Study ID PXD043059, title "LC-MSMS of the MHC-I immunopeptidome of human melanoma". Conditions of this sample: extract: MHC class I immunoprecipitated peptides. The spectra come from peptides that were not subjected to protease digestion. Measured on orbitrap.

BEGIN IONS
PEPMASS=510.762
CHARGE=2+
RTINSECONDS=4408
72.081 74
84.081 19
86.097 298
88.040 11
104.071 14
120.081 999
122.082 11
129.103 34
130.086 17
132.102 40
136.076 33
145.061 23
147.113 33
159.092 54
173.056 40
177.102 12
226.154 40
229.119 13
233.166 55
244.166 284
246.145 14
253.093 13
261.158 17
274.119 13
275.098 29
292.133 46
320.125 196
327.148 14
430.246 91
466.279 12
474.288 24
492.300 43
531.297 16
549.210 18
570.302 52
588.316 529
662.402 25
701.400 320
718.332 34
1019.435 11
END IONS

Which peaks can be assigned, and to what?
{"147.113": "y1 +K", "244.166": "y2 +P", "430.246": "y3 +W", "531.297": "y4 +T", "588.316": "y5 +G", "701.400": "y6 +I", "173.056": "b2 +DG", "320.125": "b3 +F", "129.103": "y1-H2O", "130.086": "y1-NH3", "226.154": "y2-H2O", "570.302": "y5-H2O", "88.040": "a1", "145.061": "a2", "292.133": "a3", "233.166": "int. FI-CO", "261.158": "int. FI", "84.081": "imm. K-NH3", "86.097": "imm. L/I", "120.081": "imm. F", "159.092": "imm. W"}

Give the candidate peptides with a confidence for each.
- DGFIGTWPK 99%